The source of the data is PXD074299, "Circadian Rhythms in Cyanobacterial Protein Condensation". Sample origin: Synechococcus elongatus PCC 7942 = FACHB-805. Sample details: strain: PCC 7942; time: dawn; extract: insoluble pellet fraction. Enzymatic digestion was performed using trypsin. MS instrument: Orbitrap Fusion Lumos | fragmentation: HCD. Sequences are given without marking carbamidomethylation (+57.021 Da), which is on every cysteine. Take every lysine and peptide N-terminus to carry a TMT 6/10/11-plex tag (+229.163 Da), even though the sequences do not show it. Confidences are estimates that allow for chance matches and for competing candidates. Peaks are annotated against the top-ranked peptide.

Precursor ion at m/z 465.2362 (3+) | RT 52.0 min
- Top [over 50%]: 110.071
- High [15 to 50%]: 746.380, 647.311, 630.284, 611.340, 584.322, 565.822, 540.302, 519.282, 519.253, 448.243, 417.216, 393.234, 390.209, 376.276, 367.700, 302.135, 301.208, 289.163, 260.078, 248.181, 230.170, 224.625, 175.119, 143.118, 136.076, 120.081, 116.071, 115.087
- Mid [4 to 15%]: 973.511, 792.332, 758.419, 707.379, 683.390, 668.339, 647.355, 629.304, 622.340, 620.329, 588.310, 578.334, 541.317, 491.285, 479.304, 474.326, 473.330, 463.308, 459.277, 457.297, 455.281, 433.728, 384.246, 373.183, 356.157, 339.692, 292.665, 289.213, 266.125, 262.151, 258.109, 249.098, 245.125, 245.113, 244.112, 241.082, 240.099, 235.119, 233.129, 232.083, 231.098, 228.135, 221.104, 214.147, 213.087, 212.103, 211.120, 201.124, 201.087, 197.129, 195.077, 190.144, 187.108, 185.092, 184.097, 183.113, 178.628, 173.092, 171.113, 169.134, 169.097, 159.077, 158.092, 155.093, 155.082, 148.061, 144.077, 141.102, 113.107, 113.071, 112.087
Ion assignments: 175.119 = y1 | 647.311 = y5 | 230.170 = whole tag | 448.243 = b2 | 519.282 = b3 | 301.208 = b1 | 519.253 = y4 | 630.284 = y5-NH3 | 584.322 = b4-CH4SO | 746.380 = y6 | 390.209 = y3 | 112.087 = imm. R-NH3 | 158.092 = y1-NH3 | 491.285 = a3 | 262.151 = y2 | 373.183 = y3-NH3 | 245.125 = y2-NH3 | 384.246 = b2-CH4SO | 629.304 = y5-H2O | 455.281 = b3-CH4SO | 683.390 = b5-CH4SO
Sequence: AM(+15.99)AEVQEQSR, very strong, 99%
Mods: oxidation on M2 | Formula: C53[13C]4H97N16[15N]O21S | Theoretical neutral mass: 1392.6870 Da | Error: -0.2 ppm | Explained intensity: 30% | Bond coverage: 9 of 9 | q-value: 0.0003 | Source protein: Aspartate-semialdehyde dehydrogenase (asd, Q31M41) | Residues: 175-184 | Protein's organism: Synechococcus elongatus | Precursor neutral mass: 1392.687 Da